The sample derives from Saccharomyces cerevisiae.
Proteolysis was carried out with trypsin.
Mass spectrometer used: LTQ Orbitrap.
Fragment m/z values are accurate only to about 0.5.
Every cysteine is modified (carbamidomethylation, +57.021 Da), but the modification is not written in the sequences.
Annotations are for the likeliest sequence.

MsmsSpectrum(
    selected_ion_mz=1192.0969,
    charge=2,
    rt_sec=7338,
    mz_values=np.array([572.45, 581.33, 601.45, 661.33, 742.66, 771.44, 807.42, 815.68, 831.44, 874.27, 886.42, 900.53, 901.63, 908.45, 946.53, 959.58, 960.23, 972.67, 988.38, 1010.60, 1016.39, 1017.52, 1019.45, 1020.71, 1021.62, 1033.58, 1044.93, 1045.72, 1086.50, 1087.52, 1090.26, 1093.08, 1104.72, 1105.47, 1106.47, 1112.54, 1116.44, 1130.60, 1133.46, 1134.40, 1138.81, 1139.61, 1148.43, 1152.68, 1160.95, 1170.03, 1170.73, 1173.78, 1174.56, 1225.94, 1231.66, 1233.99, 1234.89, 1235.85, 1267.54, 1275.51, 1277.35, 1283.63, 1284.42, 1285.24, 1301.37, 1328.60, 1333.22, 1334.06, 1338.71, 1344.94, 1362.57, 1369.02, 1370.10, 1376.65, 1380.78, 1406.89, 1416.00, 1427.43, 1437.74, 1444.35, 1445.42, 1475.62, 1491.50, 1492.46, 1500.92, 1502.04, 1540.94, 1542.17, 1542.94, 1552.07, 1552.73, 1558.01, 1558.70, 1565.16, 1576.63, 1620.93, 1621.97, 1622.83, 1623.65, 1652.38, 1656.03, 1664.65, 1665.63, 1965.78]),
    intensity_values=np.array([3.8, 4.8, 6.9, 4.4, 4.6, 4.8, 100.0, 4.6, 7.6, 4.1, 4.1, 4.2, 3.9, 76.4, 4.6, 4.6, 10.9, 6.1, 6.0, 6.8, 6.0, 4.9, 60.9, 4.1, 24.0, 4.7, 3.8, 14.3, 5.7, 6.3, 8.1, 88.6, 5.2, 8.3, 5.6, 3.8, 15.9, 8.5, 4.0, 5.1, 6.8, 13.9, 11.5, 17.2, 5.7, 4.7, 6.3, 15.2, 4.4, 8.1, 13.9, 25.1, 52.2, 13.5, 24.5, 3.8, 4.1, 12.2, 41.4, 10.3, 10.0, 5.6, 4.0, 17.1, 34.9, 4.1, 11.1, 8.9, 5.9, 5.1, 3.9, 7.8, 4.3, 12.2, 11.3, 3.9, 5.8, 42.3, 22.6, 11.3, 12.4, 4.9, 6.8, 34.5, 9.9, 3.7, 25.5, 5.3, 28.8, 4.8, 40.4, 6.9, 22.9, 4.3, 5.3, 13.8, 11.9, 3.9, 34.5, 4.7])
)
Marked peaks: {"581.33": "y5+", "807.42": "y7+ +PE", "908.45": "y8+ +T", "1021.62": "y9+ +L", "1152.68": "y10+ +M", "1267.54": "y11+ +D", "1338.71": "y12+ +A", "1437.74": "y13+ +V", "1552.73": "y14+ +D", "1665.63": "y15+ +L", "1019.45": "y18++ +PFQ", "1093.08": "y19++ +F", "831.44": "b7+", "946.53": "b8+ +D", "1045.72": "b9+ +V", "1116.44": "b10+ +A", "1231.66": "b11+ +D", "1362.57": "b12+ +M", "1475.62": "b13+ +L", "1576.63": "b14+ +T", "572.45": "b5-H2O+", "1558.70": "b14-H2O+", "1656.03": "b15-H2O+"}
Best hit: VVFPFQLDVADMLTPEYAAEK (firm, 99%)
Mods: none
Chemical formula: C111H167N23O33S
Calculated mass: 2382.1817 Da
Error: -1.0 ppm
Explained intensity: 51%
Backbone bonds with an ion: 12 of 20
Protein's organism: Saccharomyces cerevisiae
Order not fixed by the main ion series: P4-Q6, P15-E16, Y17-K21